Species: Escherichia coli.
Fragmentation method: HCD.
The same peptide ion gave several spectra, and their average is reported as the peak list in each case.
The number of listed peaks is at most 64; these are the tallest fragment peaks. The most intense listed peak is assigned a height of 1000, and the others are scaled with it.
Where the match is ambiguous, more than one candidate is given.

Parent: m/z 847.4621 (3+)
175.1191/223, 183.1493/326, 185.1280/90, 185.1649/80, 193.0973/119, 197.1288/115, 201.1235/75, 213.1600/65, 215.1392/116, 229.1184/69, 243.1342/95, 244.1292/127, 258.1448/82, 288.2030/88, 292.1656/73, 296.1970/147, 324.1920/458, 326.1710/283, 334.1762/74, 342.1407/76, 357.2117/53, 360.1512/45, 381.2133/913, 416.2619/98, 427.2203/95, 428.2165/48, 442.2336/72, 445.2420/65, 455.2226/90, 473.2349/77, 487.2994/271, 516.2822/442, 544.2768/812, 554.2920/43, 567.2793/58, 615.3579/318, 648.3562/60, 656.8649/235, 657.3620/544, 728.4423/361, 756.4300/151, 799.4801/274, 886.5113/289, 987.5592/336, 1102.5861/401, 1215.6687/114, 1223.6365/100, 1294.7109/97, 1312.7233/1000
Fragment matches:
ion	m/z
y1 +R	175.1191
y2 +L	288.2030
y3 +Q	416.2619
y4 +A	487.2994
y5 +Q	615.3579
y6 +L	728.4423
y7 +A	799.4801
y8 +S	886.5113
y9 +T	987.5592
y10 +D	1102.5861
y11 +L	1215.6687
y12 +P	1312.7233
y12^2	656.8649
b3 +Q[Gln->pyro-Glu]LV	324.1920
b4 +G	381.2133
b5 +Y	544.2768
b6 +L	657.3620
b7 +V	756.4300
y12-18	1294.7109
y12-17^2	648.3562
a2	197.1288
a3	296.1970
a5	516.2822
internal AL	185.1280
internal LV-28	185.1649
internal LD-28	201.1235
internal LV	213.1600
internal LD	229.1184
internal SGL	258.1448
internal PLD	326.1710
internal GYL	334.1762
internal SQSG	360.1512
internal PLDT	427.2203
internal PLDT+i	428.2165
Sequence: Q[Gln->pyro-Glu]LVGYLVSQSGLPLDTSALQAQLR [99%]
Mods: cyclisation to pyroglutamate on Q1
Theoretical neutral mass: 2539.3646 Da
Share of listed intensity explained: 85%
Cleavages seen: 17 of 23
Taxon: Escherichia coli